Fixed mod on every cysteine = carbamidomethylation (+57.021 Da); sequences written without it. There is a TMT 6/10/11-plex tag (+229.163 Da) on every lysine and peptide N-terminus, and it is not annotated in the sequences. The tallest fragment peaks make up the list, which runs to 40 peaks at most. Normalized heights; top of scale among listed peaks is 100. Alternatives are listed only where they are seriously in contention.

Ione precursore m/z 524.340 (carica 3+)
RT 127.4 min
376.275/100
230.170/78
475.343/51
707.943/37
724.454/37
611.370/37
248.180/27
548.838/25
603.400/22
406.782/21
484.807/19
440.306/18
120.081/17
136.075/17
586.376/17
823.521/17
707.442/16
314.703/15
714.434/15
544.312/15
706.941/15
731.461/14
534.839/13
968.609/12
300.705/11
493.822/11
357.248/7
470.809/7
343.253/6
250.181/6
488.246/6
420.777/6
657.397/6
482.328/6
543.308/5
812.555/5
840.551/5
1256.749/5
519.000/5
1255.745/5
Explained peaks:
- y1, 376.28
- y2, 475.34
- y3, 603.40
- y4, 731.46
- b1, 343.25
- b2 2+, 250.18
- b3 2+, 314.70
- b5, 840.55
- b5 2+, 420.78
- b6, 968.61
- b6 2+, 484.81
- b7 2+, 548.84
- y3-NH3, 586.38
- y4-NH3, 714.43
- b2-NH3, 482.33
- b3-NH3, 611.37
- b4-NH3, 724.45
- b5-NH3, 823.52
- a5, 812.56
- intact tag, 230.17
Top hit: IREIVQQVK - very high, 99%
Mods: only the fixed ones
Monoisotopic mass: 1569.9972 Da
Explained intensity: 65%
Neutral mass: 1569.998 Da

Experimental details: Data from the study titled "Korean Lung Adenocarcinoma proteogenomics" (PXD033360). Sample from Homo sapiens. The sample: material: lung tissue; clinical group: never-smoker lung adenocarcinoma without EGFR or ALK alteration; extract: tryptic peptides, high-pH reversed-phase fraction, global proteome; fraction: 20. Enzyme used for proteolysis: trypsin. Which instrument and fragmentation? Q Exactive and HCD.